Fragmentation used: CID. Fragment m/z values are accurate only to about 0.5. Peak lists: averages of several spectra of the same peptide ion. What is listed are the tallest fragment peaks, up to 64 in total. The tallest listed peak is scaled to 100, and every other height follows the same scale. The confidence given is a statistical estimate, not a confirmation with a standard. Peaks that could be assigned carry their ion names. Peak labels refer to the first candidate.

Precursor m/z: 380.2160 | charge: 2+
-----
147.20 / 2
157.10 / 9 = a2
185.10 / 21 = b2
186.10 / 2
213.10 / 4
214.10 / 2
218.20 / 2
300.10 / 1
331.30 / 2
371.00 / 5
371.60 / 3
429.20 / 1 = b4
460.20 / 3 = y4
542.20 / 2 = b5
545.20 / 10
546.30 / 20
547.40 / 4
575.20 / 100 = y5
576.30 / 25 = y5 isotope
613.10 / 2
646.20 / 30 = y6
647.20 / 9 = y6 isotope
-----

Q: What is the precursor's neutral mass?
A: The neutral mass is 758.417 Da, from (m/z − 1.00728) × 2.

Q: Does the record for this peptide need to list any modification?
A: No.

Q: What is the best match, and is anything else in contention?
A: LADEIAK
Posterior probability: 0.99

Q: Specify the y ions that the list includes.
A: y4, y5 and y6.

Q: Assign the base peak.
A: At m/z 575.20: y5, corresponding to the last 5 residues (DEIAK), charge 1+.

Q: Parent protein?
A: Glutamate decarboxylase alpha (gadA, P69908), residues 353 to 359 (other genes whose proteins hold it: 1).